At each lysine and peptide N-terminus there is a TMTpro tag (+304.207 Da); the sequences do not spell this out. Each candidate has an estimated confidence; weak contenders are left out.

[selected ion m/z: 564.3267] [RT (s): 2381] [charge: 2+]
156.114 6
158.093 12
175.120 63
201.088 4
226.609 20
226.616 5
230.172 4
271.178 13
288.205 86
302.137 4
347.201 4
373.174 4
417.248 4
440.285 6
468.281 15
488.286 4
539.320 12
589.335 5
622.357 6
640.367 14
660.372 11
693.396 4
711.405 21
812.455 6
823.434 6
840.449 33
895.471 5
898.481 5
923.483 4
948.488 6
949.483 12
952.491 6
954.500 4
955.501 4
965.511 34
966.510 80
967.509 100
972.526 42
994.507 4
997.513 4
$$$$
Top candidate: YATAEIR [high, 99%]
Precursor error: +7.2 ppm
Explained intensity: 48%
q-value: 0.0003
Stretches of unproven order: none
Assigned peaks: y1 at 175.120, y2 at 288.205, y3 at 417.248, y4 at 488.286, y5 at 589.335, y6 at 660.372, b1 at 468.281, b2 at 539.320, b3 at 640.367, b4 at 711.405, b5 at 840.449, y1-NH3 at 158.093, y2-NH3 at 271.178, b3-H2O at 622.357, b4-H2O at 693.396, a1 at 440.285, a5 at 812.455, int(AE) at 201.088, int(TAE) at 302.137, int(ATAE) at 373.174

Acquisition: Species of origin: Mus musculus. Digestion enzyme: trypsin. The peptide ions were fragmented by HCD; the mass spectrometer was Orbitrap Exploris 480.